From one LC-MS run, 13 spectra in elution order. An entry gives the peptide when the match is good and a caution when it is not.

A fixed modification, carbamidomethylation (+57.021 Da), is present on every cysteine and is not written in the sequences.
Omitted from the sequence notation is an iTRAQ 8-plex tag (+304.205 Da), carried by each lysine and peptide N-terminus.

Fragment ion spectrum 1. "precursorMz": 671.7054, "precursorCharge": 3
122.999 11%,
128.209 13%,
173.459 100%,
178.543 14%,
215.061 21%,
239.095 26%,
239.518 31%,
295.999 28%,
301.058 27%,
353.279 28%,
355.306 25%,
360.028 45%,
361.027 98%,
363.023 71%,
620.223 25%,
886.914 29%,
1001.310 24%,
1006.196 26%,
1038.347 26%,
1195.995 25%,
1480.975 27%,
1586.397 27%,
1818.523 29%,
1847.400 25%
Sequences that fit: no reliable match
Observed mass: 2012.094 Da

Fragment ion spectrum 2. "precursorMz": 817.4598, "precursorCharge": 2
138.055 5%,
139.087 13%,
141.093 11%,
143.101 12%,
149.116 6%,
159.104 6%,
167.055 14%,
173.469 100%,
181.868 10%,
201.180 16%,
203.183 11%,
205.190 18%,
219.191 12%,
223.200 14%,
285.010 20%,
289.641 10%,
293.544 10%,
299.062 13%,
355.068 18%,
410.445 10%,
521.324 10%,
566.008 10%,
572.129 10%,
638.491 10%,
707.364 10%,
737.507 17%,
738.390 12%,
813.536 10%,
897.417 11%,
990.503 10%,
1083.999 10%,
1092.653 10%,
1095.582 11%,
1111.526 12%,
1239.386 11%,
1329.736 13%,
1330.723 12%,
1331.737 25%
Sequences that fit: no reliable match
Observed mass: 1632.905 Da

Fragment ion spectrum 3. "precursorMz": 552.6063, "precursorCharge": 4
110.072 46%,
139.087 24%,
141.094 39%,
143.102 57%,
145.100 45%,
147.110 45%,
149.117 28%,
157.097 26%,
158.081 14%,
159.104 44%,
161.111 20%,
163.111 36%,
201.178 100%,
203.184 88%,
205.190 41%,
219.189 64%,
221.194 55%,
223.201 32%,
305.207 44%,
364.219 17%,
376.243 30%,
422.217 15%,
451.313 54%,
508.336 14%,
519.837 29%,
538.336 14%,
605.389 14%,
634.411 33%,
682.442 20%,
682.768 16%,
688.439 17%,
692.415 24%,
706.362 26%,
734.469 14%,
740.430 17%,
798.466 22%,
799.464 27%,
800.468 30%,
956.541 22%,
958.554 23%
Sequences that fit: no peptide assigned
Observed mass: 2206.396 Da

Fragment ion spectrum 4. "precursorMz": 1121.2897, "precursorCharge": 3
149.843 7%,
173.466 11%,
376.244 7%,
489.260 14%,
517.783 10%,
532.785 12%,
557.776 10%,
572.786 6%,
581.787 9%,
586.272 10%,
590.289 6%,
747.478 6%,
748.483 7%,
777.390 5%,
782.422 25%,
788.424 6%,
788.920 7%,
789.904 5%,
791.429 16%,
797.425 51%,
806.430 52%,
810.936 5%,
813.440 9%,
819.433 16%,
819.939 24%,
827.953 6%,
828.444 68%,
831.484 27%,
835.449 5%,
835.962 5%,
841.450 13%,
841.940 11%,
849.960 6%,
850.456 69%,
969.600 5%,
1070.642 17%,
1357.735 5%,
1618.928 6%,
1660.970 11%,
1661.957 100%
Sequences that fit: no reliable match
Observed mass: 3360.847 Da

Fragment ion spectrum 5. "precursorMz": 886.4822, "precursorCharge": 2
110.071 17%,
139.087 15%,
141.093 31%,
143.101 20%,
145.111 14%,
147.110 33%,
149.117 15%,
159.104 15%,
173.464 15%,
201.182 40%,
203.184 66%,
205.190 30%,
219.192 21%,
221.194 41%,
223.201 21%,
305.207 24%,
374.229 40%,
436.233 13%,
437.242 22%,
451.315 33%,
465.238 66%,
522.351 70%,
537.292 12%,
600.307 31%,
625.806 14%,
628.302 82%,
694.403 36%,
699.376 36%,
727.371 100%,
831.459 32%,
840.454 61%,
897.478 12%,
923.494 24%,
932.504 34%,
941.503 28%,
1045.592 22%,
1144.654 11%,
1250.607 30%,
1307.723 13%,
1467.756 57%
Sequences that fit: unidentified
Observed mass: 1770.950 Da

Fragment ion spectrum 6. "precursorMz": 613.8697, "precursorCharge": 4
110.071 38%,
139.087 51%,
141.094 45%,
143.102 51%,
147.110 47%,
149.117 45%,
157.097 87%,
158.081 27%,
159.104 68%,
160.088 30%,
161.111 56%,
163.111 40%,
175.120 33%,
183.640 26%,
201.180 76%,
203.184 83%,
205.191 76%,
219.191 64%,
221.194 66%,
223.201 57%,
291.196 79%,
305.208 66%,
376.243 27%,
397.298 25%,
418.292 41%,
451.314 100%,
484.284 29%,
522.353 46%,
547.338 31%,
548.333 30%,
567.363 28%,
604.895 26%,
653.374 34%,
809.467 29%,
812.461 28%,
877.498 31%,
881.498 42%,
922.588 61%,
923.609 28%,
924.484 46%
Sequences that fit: unidentified
Observed mass: 2451.450 Da

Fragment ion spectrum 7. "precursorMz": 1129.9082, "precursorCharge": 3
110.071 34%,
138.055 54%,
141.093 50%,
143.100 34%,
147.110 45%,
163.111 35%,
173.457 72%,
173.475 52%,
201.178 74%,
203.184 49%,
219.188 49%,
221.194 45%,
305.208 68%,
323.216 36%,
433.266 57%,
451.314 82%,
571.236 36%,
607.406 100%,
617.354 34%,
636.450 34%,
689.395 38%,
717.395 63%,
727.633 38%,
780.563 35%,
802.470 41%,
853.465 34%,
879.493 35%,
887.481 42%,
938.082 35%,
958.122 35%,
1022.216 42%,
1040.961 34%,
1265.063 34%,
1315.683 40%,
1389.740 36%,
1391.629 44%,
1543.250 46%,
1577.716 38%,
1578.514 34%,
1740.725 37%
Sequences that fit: no reliable match
Observed mass: 3386.703 Da

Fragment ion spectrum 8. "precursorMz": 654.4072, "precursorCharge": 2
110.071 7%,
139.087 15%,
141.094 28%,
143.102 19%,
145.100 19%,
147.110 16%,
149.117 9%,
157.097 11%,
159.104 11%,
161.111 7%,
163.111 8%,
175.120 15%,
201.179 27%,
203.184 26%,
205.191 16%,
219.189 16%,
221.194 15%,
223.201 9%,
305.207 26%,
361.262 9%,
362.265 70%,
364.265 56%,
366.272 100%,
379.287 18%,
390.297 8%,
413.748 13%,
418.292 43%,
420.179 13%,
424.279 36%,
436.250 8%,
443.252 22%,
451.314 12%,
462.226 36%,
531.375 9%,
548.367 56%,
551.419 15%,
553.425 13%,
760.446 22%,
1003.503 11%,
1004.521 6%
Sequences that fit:
- IIGGDPK | tentative
Observed mass: 1306.800 Da
Assigned peaks:
110.071 7% unknown,
139.087 15% unknown,
141.094 28% unknown,
143.102 19% unknown,
145.100 19% unknown,
147.110 16% unknown,
149.117 9% unknown,
157.097 11% unknown,
159.104 11% unknown,
161.111 7% unknown,
163.111 8% unknown,
175.120 15% unknown,
201.179 27% unknown,
203.184 26% unknown,
205.191 16% unknown,
219.189 16% unknown,
221.194 15% unknown,
223.201 9% unknown,
305.207 26% cleaved tag,
361.262 9% unknown,
362.265 70% unknown,
364.265 56% unknown,
366.272 100% unknown,
379.287 18% unknown,
390.297 8% a1,
413.748 13% unknown,
418.292 43% b1,
420.179 13% unknown,
424.279 36% unknown,
436.250 8% unknown,
443.252 22% unknown,
451.314 12% y1,
462.226 36% unknown,
531.375 9% b2,
548.367 56% y2,
551.419 15% unknown,
553.425 13% unknown,
760.446 22% b5,
1003.503 11% unknown,
1004.521 6% unknown

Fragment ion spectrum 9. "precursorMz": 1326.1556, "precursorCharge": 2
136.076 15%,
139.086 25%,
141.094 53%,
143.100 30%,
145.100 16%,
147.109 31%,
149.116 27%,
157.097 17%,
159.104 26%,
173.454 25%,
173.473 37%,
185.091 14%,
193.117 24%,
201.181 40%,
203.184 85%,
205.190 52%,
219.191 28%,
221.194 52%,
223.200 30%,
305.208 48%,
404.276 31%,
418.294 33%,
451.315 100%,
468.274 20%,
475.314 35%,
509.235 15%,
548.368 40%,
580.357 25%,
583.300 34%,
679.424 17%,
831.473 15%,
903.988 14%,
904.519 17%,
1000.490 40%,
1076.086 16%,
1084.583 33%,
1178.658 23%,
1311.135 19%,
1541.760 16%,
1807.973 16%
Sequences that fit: no reliable match
Observed mass: 2650.297 Da

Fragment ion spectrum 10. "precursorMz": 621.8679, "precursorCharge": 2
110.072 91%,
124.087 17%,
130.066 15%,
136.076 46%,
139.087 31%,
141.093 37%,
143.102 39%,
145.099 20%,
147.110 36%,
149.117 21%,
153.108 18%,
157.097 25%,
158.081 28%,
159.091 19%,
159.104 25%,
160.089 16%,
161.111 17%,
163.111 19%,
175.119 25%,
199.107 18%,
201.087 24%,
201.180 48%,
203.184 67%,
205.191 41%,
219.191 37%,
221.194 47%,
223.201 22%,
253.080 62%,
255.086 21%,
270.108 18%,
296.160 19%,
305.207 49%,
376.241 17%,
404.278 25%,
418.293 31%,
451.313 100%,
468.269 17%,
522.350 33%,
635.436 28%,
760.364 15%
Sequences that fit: unidentified
Observed mass: 1241.721 Da

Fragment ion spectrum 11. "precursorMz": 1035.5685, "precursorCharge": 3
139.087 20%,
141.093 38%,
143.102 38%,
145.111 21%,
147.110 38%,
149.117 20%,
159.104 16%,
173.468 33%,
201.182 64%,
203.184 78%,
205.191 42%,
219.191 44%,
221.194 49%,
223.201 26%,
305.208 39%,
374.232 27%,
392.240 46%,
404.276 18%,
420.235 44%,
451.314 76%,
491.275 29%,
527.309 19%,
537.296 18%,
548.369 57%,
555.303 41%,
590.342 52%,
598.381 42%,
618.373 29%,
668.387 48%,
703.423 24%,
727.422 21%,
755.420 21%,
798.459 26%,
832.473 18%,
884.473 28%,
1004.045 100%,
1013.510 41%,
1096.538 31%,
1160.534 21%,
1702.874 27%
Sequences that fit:
- DAVLENQTPEFFQDVSKPK | fairly confident
Mods: only the fixed ones
Formula: C119[13C]21H222N33[15N]3O42
Mass error: -3.9 ppm
Observed mass: 3103.684 Da
Assigned peaks:
139.087 20% unknown,
141.093 38% unknown,
143.102 38% unknown,
145.111 21% unknown,
147.110 38% unknown,
149.117 20% unknown,
159.104 16% unknown,
173.468 33% unknown,
201.182 64% unknown,
203.184 78% unknown,
205.191 42% unknown,
219.191 44% unknown,
221.194 49% unknown,
223.201 26% unknown,
305.208 39% unknown,
374.232 27% unknown,
392.240 46% a1,
404.276 18% unknown,
420.235 44% b1,
451.314 76% y1,
491.275 29% b2,
527.309 19% unknown,
537.296 18% unknown,
548.369 57% y2,
555.303 41% unknown,
590.342 52% b3,
598.381 42% unknown,
618.373 29% unknown,
668.387 48% unknown,
703.423 24% b4,
727.422 21% unknown,
755.420 21% unknown,
798.459 26% unknown,
832.473 18% b5,
884.473 28% unknown,
1004.045 100% unknown,
1013.510 41% unknown,
1096.538 31% unknown,
1160.534 21% unknown,
1702.874 27% unknown

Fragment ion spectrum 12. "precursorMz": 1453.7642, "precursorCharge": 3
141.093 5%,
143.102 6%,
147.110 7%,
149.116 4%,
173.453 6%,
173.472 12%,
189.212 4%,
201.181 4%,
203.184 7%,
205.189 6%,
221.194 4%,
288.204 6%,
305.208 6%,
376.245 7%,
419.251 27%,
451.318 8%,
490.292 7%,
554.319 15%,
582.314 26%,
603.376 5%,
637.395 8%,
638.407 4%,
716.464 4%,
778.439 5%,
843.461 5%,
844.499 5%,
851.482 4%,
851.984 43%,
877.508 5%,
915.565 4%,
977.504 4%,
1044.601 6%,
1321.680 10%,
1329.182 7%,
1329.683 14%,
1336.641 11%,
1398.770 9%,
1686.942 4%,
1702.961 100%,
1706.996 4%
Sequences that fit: no peptide assigned
Observed mass: 4358.271 Da

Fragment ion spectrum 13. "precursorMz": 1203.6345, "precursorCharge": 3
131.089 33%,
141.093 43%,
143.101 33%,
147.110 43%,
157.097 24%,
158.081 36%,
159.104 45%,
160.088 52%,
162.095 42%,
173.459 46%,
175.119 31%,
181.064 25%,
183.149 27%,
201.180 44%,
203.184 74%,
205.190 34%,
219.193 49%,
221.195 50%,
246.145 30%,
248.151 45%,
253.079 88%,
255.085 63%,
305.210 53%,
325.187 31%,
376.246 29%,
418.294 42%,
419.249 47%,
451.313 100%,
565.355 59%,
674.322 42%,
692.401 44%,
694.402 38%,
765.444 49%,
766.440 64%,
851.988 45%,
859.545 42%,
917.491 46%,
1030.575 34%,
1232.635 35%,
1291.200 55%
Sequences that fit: none found
Observed mass: 3607.882 Da

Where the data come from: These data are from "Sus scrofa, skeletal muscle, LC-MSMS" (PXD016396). Species: Sus scrofa domesticus. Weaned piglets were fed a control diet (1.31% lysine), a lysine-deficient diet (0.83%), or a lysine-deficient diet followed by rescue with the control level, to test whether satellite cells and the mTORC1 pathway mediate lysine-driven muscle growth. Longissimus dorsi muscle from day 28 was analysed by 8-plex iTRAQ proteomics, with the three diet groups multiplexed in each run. Sample conditions: run type: fraction series; strain: Duroc x Landrace x Large White crossbred; material: longissimus dorsi skeletal muscle; multiplexed diets: control (1.31% lysine), lysine deficiency (0.83% lysine), lysine rescue, pooled reference; fraction: 12. Proteins were proteolysed with trypsin. Instrument and fragmentation method: Orbitrap Fusion, HCD.